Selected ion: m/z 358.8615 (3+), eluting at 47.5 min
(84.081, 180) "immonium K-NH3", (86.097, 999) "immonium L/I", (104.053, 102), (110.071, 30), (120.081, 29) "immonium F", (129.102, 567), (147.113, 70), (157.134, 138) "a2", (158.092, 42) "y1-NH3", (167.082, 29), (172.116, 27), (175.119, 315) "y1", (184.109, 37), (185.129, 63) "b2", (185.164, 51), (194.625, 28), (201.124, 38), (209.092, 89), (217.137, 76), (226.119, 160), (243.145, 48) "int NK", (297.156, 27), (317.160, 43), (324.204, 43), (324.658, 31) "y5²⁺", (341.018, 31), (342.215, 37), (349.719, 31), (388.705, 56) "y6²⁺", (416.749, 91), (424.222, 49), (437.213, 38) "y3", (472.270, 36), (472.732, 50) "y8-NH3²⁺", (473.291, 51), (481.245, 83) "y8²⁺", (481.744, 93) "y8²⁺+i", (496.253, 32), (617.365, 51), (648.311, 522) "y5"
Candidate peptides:
1) LANKPNFDR	99%
Modifications: none | Share of listed intensity explained: 60% | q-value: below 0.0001 | Source protein: 2,3-bisphosphoglycerate-independent phosphoglycerate mutase (gpmI, P64269) | Protein positions: 27-35 | Precursor neutral mass: 1073.563 Da | Residues the ladder does not order: P5-N6, F7-D8

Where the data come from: Material from Staphylococcus aureus was analysed. Experimental condition: material: cytoplasmic proteins; method: label-free nanoLC-MS/MS. The proteins were cleaved with trypsin.